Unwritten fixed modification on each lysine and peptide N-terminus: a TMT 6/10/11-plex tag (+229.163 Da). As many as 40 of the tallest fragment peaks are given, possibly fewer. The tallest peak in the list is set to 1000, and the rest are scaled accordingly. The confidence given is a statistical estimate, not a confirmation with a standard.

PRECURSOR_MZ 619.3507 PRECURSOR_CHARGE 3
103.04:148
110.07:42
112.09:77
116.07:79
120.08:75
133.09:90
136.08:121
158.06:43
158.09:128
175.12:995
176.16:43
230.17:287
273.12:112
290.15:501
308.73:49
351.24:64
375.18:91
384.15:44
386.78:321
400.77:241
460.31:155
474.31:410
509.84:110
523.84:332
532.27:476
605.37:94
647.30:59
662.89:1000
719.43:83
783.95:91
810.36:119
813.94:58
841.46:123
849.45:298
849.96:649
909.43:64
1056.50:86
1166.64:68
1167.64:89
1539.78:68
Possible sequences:
  GKGVFVYDIEDR, firm, 99%
Mods: only the fixed ones
Calculated mass: 1855.0245 Da
Mass error: +3.1 ppm
Protein: Ornithine aminotransferase (OAT, Q6LFH8)
Position in protein: 35-46
Precursor neutral mass: 1855.030 Da
Peaks accounted for: 112.09 R-NH3 immonium, 120.08 F immonium, 136.08 Y immonium, 158.09 y(1)-NH3, 175.12 y(1), 230.17 cleaved tag, 273.12 y(2)-NH3, 290.15 y(2), 351.24 b(3)²⁺, 400.77 b(4)²⁺, 474.31 b(5)²⁺, 523.84 b(6)²⁺, 532.27 y(4), 605.37 b(7)²⁺, 647.30 y(5), 662.89 b(8)²⁺, 719.43 b(9)²⁺, 783.95 b(10)²⁺, 810.36 y(6), 841.46 b(11)²⁺, 909.43 y(7), 1056.50 y(8)

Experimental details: organism=Plasmodium falciparum. Schizont-stage infected erythrocytes purified, lysed; streptavidin pull-down of biotinylated proteins, on-bead trypsin digestion, TMT6plex labelling and pooling; nanoLC C18 (HSS T3), Q Exactive Plus, positive DDA. Sample details: material: schizont-infected erythrocytes; genotype: PfAIP-2xFKBP-GFP with mCherry-FRB-BirA* ligase; extract: streptavidin enrichment of biotinylated proteins; method: TMT labelling, nanoLC-MS/MS Q Exactive Plus, positive DDA; mixed samples: rapalog-treated and untreated. Protease for the digest: trypsin.